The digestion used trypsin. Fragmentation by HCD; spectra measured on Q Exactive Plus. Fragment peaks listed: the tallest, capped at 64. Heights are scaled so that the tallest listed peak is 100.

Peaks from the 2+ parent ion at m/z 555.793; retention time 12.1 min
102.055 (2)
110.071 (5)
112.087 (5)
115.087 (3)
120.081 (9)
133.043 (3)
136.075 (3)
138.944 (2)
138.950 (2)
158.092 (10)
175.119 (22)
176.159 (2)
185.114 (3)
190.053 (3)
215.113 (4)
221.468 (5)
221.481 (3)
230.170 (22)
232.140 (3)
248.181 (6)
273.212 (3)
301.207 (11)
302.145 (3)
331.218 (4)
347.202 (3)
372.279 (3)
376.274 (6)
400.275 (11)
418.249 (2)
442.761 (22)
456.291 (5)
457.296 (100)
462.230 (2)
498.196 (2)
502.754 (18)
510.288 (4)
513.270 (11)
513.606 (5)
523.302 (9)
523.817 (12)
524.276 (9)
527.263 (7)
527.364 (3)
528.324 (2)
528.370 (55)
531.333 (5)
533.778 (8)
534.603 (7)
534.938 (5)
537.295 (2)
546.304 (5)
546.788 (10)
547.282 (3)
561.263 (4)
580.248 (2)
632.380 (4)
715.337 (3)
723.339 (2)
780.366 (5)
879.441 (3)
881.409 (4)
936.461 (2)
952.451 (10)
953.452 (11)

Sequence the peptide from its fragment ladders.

The neutral mass of the precursor (m/z 555.793, 2+) is 1109.571 Da.

The y series goes from the C-terminus, and its starting value is water plus a proton (19.018):
y1 175.119: +156.101 = R
y2 232.140: +57.021 = G
y? 580.248: +348.108 = a gap that this step does not resolve
y? 780.366: +200.118 = maybe L/I + S, or T + V; order not shown
From the final y ion to the whole peptide (MH+): 330.21 = T with the terminal +229.16

The b-ion series, read from the N-terminus, with a start of 1.007 (one proton):
b1 331.218: +330.211 = T with the terminal +229.16
b2 418.249: +87.031 = S
b3 531.333: +113.084 = L/I
b4 632.380: +101.047 = T
b6 879.441: +247.061 = maybe C(+57.02) + S; order not shown
b7 936.461: +57.020 = G
How far from the last b ion to MH+ minus water? 156.11 = R

Together the steps give [TMT6plex]-TSLT[gap 247.061]GR, with each open stretch written as its mass. Read L as L or I.

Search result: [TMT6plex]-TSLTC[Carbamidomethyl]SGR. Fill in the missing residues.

The gap of 247.061 is C[Carbamidomethyl]S, calculated 247.063.
The whole peptide comes to 1109.570 Da, against 1109.571 measured.

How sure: firm
Assigned peaks:
112.087  Imm-R-NH3
133.043  Imm-C(cam)
158.092  y1-NH3
175.119  y1
215.113  y2-NH3
230.170  intact tag
232.140  y2
302.145  y3-NH3
331.218  b1
418.249  b2
531.333  b3
546.788  p-H2O^2
547.282  p-NH3^2
580.248  y5
632.380  b4
780.366  y7
879.441  b6
936.461  b7